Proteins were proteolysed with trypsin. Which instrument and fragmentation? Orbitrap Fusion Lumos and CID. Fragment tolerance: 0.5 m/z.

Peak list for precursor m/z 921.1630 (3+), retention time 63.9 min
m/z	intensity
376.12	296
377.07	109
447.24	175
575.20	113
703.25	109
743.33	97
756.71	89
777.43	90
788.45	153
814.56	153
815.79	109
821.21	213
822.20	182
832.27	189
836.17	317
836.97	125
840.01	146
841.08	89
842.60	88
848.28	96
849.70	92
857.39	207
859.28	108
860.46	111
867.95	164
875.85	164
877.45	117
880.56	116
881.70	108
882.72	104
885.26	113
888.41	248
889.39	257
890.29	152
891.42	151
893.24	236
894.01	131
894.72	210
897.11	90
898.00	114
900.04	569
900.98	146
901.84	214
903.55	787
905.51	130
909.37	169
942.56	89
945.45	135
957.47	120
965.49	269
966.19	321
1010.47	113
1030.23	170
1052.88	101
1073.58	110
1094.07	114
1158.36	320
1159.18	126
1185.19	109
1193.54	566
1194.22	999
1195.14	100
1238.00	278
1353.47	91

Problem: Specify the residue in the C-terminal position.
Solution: Lysine [K].

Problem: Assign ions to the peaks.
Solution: 376.12 y1; 377.07 y1 13C; 447.24 y2; 575.20 y3; 703.25 y4; 743.33 b5; 788.45 b12^2; 832.27 y5; 900.04 b14-H2O^2; 942.56 b7; 945.45 y6; 965.49 b15^2 or y14-H2O^2; 1030.23 b16^2; 1073.58 y7; 1094.07 b17^2; 1158.36 b18^2; 1193.54 b19^2

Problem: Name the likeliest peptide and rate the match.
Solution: (+229.16)-EALSLAQM(+15.99)QEQTLQLEQQAK(+229.16) [0.99]

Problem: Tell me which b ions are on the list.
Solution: b5, b7, b12, b16, b17, b18 and b19.

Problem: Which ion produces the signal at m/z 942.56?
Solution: m/z 942.56, ion b7, the first 7 residues (EALSLAQ), charge 1+.

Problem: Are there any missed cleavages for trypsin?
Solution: Zero missed sites.

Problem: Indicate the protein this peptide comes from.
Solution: ATPase family AAA domain containing 3A (A0A8D1IF35), residues 72 to 91 (not unique: other genes encoding it, 1).